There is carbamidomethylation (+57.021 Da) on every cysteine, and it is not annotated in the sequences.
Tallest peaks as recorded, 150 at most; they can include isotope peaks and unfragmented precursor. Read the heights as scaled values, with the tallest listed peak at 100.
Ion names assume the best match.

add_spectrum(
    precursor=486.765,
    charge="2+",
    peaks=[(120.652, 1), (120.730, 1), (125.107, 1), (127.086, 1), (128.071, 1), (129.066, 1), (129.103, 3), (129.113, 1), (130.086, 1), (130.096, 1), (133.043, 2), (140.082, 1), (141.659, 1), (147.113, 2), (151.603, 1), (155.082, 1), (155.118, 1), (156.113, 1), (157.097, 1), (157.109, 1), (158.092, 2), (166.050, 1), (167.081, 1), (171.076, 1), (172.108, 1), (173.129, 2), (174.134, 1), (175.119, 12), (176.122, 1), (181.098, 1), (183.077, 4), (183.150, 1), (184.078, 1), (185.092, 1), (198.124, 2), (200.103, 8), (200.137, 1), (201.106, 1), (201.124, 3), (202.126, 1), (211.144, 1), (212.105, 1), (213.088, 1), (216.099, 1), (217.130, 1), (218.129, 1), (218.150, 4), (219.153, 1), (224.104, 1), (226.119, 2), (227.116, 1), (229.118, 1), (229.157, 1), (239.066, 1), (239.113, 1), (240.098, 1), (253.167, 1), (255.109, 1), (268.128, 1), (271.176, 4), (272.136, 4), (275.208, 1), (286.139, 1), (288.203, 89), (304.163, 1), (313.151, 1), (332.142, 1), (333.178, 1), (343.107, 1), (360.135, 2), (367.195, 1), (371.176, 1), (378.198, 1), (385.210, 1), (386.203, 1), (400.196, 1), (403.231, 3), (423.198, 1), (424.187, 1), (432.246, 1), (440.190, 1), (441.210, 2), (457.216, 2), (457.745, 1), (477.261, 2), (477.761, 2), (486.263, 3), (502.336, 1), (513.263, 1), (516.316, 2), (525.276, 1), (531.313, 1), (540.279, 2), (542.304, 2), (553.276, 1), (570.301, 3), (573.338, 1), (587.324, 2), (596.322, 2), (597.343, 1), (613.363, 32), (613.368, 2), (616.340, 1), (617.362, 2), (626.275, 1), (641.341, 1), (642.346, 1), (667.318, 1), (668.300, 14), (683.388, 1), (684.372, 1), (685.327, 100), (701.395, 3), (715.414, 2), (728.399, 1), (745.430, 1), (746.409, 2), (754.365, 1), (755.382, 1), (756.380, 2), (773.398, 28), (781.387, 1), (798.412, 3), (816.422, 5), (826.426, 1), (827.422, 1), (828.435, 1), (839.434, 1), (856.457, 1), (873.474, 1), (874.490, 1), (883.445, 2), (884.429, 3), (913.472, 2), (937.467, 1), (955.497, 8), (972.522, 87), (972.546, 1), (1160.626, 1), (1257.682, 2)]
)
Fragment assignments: b6 = 685.327, y2 = 288.203, parent = 972.522, b6-17 = 668.300, y1 = 175.119, y7 = 816.422, b2 = 272.136, y2-17 = 271.176, y6 = 701.395, b7 = 798.412, b5 = 570.301, ID-28 internal = 201.124, y3 = 403.231, parent-18(2+) = 477.761, a5 = 542.304, y1-17 = 158.092, b4 = 457.216, y4 = 516.316, b2-17 = 255.109, y1-18 = 157.109, y3-17 = 386.203, y5 = 573.338, y6-17 = 684.372, GID internal = 286.139, b5-17 = 553.276, ID internal = 229.118, b6-18 = 667.318, b3 = 400.196, b4-17 = 440.190, y1+i = 176.122, b7-17 = 781.387, y6-18 = 683.388, a1 = 129.113, ID-28 internal+i = 202.126
Ranking:
- RDQGIDIR, probability 0.99
Mods: none
Chemical formula: C39H69N15O14
Calculated mass: 971.5148 Da
Explained intensity: 66%
Bonds covered: 7 of 7
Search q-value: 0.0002
Neutral mass: 971.515 Da

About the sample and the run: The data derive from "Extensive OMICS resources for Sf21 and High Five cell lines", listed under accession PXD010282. Species in the dataset: Spodoptera frugiperda and Trichoplusia ni. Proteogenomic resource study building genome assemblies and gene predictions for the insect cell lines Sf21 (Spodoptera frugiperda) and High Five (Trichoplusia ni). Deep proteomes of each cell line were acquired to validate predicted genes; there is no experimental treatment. Proteins were proteolysed with trypsin. Peaks come from MaxQuant's processed lists, in which most multiply charged fragments are given as 1+.